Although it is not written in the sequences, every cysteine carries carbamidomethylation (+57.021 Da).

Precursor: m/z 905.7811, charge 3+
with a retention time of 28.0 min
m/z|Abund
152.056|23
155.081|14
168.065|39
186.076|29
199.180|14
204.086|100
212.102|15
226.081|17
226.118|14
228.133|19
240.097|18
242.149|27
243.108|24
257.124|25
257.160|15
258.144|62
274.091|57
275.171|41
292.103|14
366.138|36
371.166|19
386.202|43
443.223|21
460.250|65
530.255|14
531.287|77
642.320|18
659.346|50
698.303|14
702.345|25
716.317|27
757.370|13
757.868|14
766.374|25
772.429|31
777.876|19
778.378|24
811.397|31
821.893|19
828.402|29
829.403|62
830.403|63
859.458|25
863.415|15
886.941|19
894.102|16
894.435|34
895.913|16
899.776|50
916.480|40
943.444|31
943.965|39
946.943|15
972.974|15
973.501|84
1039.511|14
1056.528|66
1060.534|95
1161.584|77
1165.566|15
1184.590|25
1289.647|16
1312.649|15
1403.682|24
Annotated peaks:
275.171: y2
460.250: y4
531.287: y5
659.346: y6
772.429: y7
859.458: y8
916.480: y9
973.501: y10
1060.534: y11
1161.584: y12
1289.647: y13
1403.682: y14
702.345: y14(2+)
766.374: y15(2+)
830.403: y16(2+)
886.941: y17(2+)
943.965: y18(2+)
1165.566: y23(2+)
258.144: b3
386.202: b4
443.223: b5
530.255: b6
716.317: b8
829.403: b9
943.444: b10
1056.528: b11
1184.590: b12
1312.649: b13
257.160: y2-H2O
642.320: y6-NH3
757.370: y15-H2O(2+)
757.868: y15-NH3(2+)
821.893: y16-NH3(2+)
698.303: b8-H2O
811.397: b9-H2O
1039.511: b11-NH3
899.776: p-H2O(3+)
228.133: int(LN)
242.149: int(LQ)
243.108: int(QN)
257.124: int(QQ)
371.166: int(QQN)
Leading candidate: SGLQGSDALNIQQNQTSGGSLQAGQQK (0.99)
Chemical formula: C109H183N37O44; Theoretical neutral mass: 2714.3220 Da; Mass error: -0.2 ppm; Matched intensity: 72%; Measured neutral mass: 2714.321 Da

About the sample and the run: The enzyme used for digestion was trypsin. Fragmentation used: HCD.